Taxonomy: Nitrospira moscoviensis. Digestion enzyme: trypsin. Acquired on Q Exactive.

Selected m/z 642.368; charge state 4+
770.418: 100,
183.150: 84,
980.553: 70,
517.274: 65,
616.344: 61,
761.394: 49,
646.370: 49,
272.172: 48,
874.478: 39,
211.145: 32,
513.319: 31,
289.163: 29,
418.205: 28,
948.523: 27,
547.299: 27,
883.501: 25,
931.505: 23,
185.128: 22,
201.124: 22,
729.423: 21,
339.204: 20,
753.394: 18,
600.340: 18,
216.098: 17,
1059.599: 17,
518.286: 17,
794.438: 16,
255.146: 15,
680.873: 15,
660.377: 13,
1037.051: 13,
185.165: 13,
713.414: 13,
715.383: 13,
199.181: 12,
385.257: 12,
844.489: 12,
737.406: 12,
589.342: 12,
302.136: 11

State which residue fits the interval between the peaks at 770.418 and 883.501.
A residue mass of 113.084, that of leucine or isoleucine (L/I), matches the observed gap of 113.083.

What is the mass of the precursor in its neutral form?
Result 2565.443 Da; calc: (m/z − 1.00728) × 4.

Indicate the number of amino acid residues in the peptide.
22 amino acid residues.

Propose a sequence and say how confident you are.
RNYLVDLGKTEAILPIQEQIPR
Confidence: 0.99

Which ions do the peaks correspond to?
770.42 is y6, 183.15 is int. LP-CO, 980.55 is y8, 761.39 is b6, 646.37 is b5, 272.17 is y2, 874.48 is b7, 211.15 is int. LP, 513.32 is y4, 547.30 is b4, 883.50 is y7, 931.51 is b8, 185.13 is int. AI, 339.20 is int. PIQ, 753.39 is y6-NH3, 1059.60 is b9, 255.15 is y2-NH3, 680.87 is b12 2+, 385.26 is y3, 737.41 is b13 2+, 302.14 is int. TEA

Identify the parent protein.
Transcription termination/antitermination protein NusA (nusA, A0A0K2GIS2), residues 148 to 169.

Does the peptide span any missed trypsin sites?
2 skipped, after R1 and K9.